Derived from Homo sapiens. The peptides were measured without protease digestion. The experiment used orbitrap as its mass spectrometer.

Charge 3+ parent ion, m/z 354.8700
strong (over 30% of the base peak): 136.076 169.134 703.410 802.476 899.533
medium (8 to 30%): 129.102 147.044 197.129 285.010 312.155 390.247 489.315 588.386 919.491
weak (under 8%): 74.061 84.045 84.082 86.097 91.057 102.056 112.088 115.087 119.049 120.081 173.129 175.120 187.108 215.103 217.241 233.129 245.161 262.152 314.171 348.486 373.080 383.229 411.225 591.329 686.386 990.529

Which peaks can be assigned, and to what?
* 175.120 = y1
* 262.152 = y2
* 390.247 = y3
* 489.315 = y4
* 245.161 = y4++
* 588.386 = y5
* 703.410 = y6
* 802.476 = y7
* 899.533 = y8
* 686.386 = y6-NH3
* 233.129 = a2
* 169.134 = internal-PV-CO
* 187.108 = internal-VD-CO
* 197.129 = internal-PV
* 215.103 = internal-VD
* 312.155 = internal-PVD
* 314.171 = internal-VDV
* 411.225 = internal-PVDV
* 84.082 = imm. K-NH3
* 112.088 = imm. R-NH3
* 136.076 = imm. Y

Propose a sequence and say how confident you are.
YPVDVVKSR
Chance of being right: 99%

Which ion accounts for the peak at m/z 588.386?
The peak at m/z 588.386 comes from y5, that is, the last 5 residues (VVKSR), charge 1+.

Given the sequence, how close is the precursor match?
m/z calculated: 354.8696. Resulting error: +1.2 ppm.

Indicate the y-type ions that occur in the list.
y1, y2, y3, y4, y5, y6, y7 and y8.

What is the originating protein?
Mitochondrial basic amino acids transporter (SLC25A29, Q8N8R3), residues 208 to 216.